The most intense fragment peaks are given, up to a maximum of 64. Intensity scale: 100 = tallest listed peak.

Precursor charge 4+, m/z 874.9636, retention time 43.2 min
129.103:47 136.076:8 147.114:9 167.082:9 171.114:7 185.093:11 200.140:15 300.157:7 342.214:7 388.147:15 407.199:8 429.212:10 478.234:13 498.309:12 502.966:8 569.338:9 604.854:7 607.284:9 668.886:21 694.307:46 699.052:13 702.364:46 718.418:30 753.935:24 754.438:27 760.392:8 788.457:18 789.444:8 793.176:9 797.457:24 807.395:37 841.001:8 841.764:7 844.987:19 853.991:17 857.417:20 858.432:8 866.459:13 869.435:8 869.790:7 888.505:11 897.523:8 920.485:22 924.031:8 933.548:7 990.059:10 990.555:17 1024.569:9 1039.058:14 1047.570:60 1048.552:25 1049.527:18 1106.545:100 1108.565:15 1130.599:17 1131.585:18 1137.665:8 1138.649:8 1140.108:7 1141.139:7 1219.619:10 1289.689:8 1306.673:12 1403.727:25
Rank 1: AAAKPVESKAAIAQVASISANDPSIGELISEAMEK 99%
Modified residues: none | Theoretical neutral mass: 3495.8131 Da | Precursor error: +3.5 ppm | Cleavages seen: 23 of 34 | Protein: Chaperonin GroEL (groEL, A0A1M6E6S5) | Location: 133-167 | Measured neutral mass: 3495.825 Da | Order not fixed by the main ion series: A1-K4, P5-A11, A20-N21, M33-E34
Identified fragments: 129.103 is y1-H2O; 147.114 is y1; 167.082 is internal-PS-H2O; 171.114 is internal-VA; 185.093 is internal-PS; 200.140 is internal-AK; 300.157 is internal-IGE; 342.214 is b4; 388.147 is internal-SAND; 407.199 is y3; 478.234 is y4; 502.966 is b16³⁺; 569.338 is b12²⁺; 604.854 is b13²⁺; 607.284 is y5; 668.886 is b14²⁺; 694.307 is y6; 702.364 is y13²⁺; 718.418 is b15²⁺; 753.935 is b16²⁺; 754.438 is b16²⁺+i; 788.457 is b17-H2O²⁺; 797.457 is b17²⁺; 807.395 is y7; 844.987 is b18-H2O²⁺; 853.991 is b18²⁺; 888.505 is b19-H2O²⁺; 897.523 is b19²⁺; 920.485 is y8; 924.031 is b20-H2O²⁺; 990.059 is b21²⁺; 990.555 is b21²⁺+i; 1024.569 is b11; 1039.058 is b22-NH3²⁺; 1047.570 is b22²⁺; 1049.527 is y9; 1106.545 is y10; 1130.599 is b24-H2O²⁺; 1137.665 is b12; 1219.619 is y11; 1306.673 is y12; 1403.727 is y13

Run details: Taxonomy: Desulfofundulus sp. TPOSR. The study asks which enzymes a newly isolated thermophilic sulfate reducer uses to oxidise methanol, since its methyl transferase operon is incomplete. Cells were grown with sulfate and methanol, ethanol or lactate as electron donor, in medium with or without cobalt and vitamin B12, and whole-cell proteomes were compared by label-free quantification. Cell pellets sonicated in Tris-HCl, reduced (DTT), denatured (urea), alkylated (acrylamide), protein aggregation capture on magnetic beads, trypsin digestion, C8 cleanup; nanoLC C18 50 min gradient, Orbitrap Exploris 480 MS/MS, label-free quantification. Conditions of this sample: strain: TPOSR (DSM 110707); genome: GCF_011393055.1; material: cells; treatment: lactate (20 mM) as electron donor; time: mid-exponential phase. The proteins had been digested by trypsin. Tandem mass spectra were obtained on Orbitrap Exploris 480 by means of HCD fragmentation.